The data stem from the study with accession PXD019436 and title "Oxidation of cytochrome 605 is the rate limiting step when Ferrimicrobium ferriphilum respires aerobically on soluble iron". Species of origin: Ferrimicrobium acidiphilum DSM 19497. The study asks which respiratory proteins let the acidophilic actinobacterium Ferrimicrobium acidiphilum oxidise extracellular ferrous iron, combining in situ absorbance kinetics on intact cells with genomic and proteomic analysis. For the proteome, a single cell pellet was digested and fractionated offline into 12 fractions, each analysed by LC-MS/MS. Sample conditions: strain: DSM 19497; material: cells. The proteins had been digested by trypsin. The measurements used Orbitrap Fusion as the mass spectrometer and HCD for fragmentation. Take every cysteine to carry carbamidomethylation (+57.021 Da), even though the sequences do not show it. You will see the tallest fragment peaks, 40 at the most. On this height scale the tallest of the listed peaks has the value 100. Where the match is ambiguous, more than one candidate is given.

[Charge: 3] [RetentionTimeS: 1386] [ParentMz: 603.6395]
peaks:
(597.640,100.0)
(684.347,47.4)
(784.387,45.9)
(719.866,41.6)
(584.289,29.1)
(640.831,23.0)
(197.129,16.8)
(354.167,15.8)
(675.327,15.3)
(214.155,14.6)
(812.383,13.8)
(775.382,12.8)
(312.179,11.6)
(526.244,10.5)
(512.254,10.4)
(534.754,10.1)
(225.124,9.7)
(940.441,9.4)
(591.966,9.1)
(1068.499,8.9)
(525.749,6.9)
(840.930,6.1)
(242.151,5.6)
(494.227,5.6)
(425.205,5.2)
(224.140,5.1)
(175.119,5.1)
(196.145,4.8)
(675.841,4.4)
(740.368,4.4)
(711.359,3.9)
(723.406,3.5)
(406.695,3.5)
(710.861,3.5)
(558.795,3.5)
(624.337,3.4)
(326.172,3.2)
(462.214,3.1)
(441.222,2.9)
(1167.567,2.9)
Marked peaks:
y1 +R: 175.119
y2 +H: 312.179
y3 +E: 441.222
y4 +A: 512.254
y5 +Y: 675.327
y6 +H: 812.383
y6++: 406.695
y7 +Q: 940.441
y8 +Q: 1068.499
y8++: 534.754
y9 +V: 1167.567
y9++: 584.289
y10++ +L: 640.831
y11++ +S: 684.347
y12++ +A: 719.866
y13++ +E: 784.387
y14++ +L: 840.930
b2 +QL: 242.151
y7-NH3++: 462.214
y8-H2O++: 525.749
y8-NH3++: 526.244
y12-H2O++: 710.861
y12-NH3++: 711.359
y13-H2O++: 775.382
b2-H2O: 224.140
b2-NH3: 225.124
b3-NH3: 354.167
b4-NH3: 425.205
b6-H2O: 624.337
b7-H2O: 723.406
b10-H2O++: 558.795
b12-H2O++: 675.841
b13-H2O++: 740.368
a2: 214.155
precursor-H2O+++: 597.640
Best match: QLEASLVQQHYAEHR (confidence 0.99)
Elemental formula: C78H121N25O25
Bond coverage: 14 of 14
Protein's organism: Ferrimicrobium acidiphilum
Neutral mass: 1807.897 Da